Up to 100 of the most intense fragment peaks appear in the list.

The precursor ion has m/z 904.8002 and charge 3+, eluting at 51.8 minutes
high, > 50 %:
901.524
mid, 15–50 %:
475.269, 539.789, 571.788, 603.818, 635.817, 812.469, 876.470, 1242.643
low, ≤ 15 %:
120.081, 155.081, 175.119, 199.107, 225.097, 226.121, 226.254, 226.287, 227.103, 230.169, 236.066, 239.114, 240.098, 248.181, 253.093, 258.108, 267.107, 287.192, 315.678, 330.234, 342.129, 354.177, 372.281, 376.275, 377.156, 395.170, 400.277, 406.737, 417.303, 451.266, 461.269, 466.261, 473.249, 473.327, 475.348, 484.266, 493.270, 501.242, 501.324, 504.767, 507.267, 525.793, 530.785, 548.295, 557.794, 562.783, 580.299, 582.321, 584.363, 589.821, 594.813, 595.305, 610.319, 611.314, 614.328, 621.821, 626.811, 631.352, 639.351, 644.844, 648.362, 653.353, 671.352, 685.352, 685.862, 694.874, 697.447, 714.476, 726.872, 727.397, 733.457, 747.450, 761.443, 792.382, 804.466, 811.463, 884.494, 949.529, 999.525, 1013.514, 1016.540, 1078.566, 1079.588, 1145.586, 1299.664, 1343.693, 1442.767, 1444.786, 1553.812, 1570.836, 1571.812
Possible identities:
- [+229.1629]-GLTM[+15.9949]LDHEQVTPEDPGAQFLIR [very high, 99%]
Calculated mass: 2711.3792 Da
Intensity explained: 64%
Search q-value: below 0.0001
Source protein: SUMO-activating enzyme subunit 1 (SAE1, Q9UBE0)
Protein positions: 62-83
Species: Homo sapiens
Precursor neutral mass: 2711.379 Da
Stretches of unproven order: A17-I21
Peak annotations: 120.081 [imm F] | 155.081 [int PG] | 175.119 [y1] | 199.107 [int TP] | 225.097 [int DH-CO] | 227.103 [int PE] | 230.169 [cleaved tag] | 239.114 [int HE-CO] | 240.098 [int EQ-H2O] | 253.093 [int DH] | 258.108 [int EQ] | 267.107 [int HE] | 287.192 [b1] | 342.129 [int PED] | 354.177 [int PGAQ] | 372.281 [a2] | 400.277 [b2] | 451.266 [y8 2+] | 473.327 [a3] | 501.242 [int PGAQF] | 501.324 [b3] | 507.267 [b7 2+] | 562.783 [b8-H2O 2+] | 571.788 [b8 2+] | 584.363 [b4-CH4SO] | 614.328 [int PGAQFL] | 621.821 [y11 2+] | 626.811 [b9-H2O 2+] | 635.817 [b9 2+] | 648.362 [b4] | 685.352 [b10 2+] | 697.447 [b5-CH4SO] | 726.872 [b11-H2O 2+] | 747.450 [y6] | 761.443 [b5] | 804.466 [y7] | 812.469 [b6-CH4SO] | 876.470 [b6] | 884.494 [y8-NH3] | 901.524 [y8] | 949.529 [b7-CH4SO] | 999.525 [y9-NH3] | 1013.514 [b7] | 1016.540 [y9] | 1078.566 [b8-CH4SO] | 1145.586 [y10] | 1242.643 [y11] | 1343.693 [y12] | 1442.767 [y13] | 1553.812 [y14-NH3] | 1570.836 [y14]

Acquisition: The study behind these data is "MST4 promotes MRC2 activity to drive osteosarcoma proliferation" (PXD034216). The sample was taken from Homo sapiens. Recorded for this sample: strain: SaOS-2; material: osteosarcoma cells; tmt mix: MST4 overexpression and empty vector control, three replicates each. Cleaved with trypsin. Acquired on Orbitrap Fusion with HCD.